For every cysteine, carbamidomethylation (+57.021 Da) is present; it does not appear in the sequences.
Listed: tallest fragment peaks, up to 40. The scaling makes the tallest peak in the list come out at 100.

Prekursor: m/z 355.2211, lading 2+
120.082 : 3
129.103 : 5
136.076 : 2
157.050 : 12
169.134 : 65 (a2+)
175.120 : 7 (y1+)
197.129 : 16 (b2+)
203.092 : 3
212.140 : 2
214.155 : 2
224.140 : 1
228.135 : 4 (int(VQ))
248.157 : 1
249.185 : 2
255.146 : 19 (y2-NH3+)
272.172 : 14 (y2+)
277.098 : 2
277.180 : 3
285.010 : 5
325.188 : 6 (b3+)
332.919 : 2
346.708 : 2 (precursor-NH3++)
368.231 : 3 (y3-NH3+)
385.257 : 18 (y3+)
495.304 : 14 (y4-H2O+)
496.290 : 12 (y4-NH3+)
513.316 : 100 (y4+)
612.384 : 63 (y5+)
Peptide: PVQLPR - 99%
Modifications: none
Chemical formula: C32H56N10O8
Mass error: -0.9 ppm
Intensity explained: 89%
Backbone bonds with an ion: 5 of 5
Order taken from the database: none

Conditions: Sample source (organism): Homo sapiens. Proteolysis was carried out with trypsin. Precursors were fragmented using HCD.